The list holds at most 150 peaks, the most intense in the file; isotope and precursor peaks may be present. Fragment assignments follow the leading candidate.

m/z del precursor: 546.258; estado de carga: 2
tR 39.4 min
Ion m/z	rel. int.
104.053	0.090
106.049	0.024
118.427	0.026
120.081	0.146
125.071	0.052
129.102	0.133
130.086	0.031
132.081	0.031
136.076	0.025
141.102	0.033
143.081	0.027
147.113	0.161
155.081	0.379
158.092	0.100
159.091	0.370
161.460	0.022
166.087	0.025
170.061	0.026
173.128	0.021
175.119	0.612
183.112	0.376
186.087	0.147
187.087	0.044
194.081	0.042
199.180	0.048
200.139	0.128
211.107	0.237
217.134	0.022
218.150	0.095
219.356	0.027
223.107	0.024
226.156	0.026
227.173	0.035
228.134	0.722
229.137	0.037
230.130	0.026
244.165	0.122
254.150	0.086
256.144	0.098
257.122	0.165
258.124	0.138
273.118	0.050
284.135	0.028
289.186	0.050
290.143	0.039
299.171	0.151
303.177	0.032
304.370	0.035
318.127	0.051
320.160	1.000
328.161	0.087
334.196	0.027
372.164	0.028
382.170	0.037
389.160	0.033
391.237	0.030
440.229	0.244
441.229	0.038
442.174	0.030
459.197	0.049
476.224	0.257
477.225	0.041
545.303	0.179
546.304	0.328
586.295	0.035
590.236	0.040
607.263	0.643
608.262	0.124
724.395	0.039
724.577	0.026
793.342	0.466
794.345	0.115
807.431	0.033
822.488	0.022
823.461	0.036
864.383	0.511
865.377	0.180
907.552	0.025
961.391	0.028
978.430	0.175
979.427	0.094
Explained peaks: b2 at 228.134; y4 at 607.263; y1 at 175.119; y6 at 864.383; y5 at 793.342; imm W at 159.091; y3 at 476.224; b2-NH3 at 211.107; y7 at 978.430; b3 at 299.171; int. NA at 186.087; int. AW at 258.124; a2 at 200.139; y4 13C at 608.262; y5 13C at 794.345; y1-NH3 at 158.092; y7 13C at 979.427; imm M at 104.053; int. WM at 318.127; y2-NH3 at 273.118; y3-NH3 at 459.197; y3 13C at 477.225; y4-NH3 at 590.236; y2 at 290.143; b2 13C at 229.137; int. AWM at 389.160; int. NAW at 372.164; y7-NH3 at 961.391; int. AW-CO at 230.130
Proposed peptide: LNAWMWDR, probability 99%
Elemental formula: C50H70N14O12S
Monoisotopic mass: 1090.5018 Da
Intensity explained: 53%
Observed mass: 1090.501 Da

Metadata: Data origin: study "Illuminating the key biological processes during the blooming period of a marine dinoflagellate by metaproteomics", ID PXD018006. Material from Prorocentrum donghaiense was analysed. The sample: material: cells (field phytoplankton); setting: coastal sea, dinoflagellate bloom area; extract: tryptic peptides, high-pH reversed-phase fraction. The peptides come from proteins digested with trypsin. Instrument: Q Exactive HF, HCD.